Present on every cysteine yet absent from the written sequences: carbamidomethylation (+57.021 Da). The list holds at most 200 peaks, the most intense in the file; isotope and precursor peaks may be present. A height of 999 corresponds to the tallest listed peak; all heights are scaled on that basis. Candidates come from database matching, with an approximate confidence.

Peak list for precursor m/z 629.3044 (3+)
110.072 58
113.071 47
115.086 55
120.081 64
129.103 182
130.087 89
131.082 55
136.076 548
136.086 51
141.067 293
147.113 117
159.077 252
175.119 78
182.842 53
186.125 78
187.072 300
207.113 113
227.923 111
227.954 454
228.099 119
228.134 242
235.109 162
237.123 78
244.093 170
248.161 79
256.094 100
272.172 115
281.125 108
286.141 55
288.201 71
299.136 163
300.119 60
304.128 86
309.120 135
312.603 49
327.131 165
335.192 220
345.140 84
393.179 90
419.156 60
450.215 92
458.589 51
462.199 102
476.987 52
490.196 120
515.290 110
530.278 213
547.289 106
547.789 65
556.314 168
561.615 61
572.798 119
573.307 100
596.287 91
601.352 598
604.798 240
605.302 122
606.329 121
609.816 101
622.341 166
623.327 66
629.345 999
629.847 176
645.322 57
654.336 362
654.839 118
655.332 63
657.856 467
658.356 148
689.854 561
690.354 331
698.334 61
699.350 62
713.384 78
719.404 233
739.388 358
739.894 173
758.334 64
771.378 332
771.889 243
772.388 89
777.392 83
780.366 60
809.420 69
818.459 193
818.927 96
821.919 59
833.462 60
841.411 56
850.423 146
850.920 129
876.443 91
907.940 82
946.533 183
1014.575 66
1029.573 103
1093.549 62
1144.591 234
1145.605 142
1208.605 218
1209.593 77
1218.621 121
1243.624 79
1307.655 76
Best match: ADGTYAVDM[Oxidation]QVLRN[Deamidated]STK - firm, 98%
Formula: C78H128N22O30S | Share of listed intensity explained: 56% | Bonds covered: 16 of 16 | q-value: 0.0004 | Residues the ladder does not order: none
Fragment matches:
129.103: y1-18
130.087: y1-17
136.076: imm. Y
147.113: y1
159.077: a2
187.072: b2
207.113: internal YA-28
228.134: internal QV
235.109: internal YA
244.093: b3
248.161: y2
286.141: internal AVD
327.131: b4-18
335.192: y3
345.140: b4
393.179: internal GTYA
450.215: y4
490.196: b5-18
515.290: y9-64(2+)
547.289: y9(2+)
547.789: y9(2+) iso1
572.798: y10-64(2+)
596.287: y10-17(2+)
604.798: y10(2+)
605.302: y10(2+) iso1
606.329: y5
645.322: y11-18(2+)
654.336: y11(2+)
654.839: y11(2+) iso1
657.856: y12-64(2+)
658.356: y12-64(2+) iso1
689.854: y12(2+)
690.354: y12(2+) iso1
719.404: y6
739.388: y13-64(2+)
739.894: y13-64(2+) iso1
771.378: y13(2+)
818.459: y7
821.919: y14(2+)
841.411: y15-18(2+)
850.423: y15(2+)
850.920: y15(2+) iso1
907.940: y16(2+)
946.533: y8
1029.573: y9-64
1093.549: y9
1144.591: y10-64
1208.605: y10
1307.655: y11

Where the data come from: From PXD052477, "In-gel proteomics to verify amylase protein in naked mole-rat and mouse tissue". Organisms in this study: Mus musculus and Heterocephalus glaber. The sample: extract: in-gel tryptic digest. The peptides result from digestion with trypsin. Run on Orbitrap Exploris 480, fragmented with HCD.